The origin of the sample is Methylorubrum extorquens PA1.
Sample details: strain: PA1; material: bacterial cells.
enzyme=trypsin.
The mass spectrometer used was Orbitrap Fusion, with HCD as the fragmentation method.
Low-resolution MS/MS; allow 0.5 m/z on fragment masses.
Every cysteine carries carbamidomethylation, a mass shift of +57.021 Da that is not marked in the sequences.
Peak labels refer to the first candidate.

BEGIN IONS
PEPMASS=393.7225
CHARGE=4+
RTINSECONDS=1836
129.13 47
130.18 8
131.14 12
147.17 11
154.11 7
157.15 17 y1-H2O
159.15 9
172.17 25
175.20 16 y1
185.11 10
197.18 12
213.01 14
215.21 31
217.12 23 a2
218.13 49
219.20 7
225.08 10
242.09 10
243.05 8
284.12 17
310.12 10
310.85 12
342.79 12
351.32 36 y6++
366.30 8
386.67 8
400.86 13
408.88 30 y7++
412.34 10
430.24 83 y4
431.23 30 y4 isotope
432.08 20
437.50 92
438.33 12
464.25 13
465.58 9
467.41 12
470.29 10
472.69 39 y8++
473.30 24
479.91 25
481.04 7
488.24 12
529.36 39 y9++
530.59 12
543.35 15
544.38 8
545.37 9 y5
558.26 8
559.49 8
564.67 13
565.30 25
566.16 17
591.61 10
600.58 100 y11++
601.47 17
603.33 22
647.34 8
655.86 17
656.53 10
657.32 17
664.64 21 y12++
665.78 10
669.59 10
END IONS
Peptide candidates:
  MIQAALKDRDIAAR, probability 99%
Modifications: none | Elemental formula: C66H118N22O20S | Error: -0.3 ppm | Backbone bonds with an ion: 9 of 13 | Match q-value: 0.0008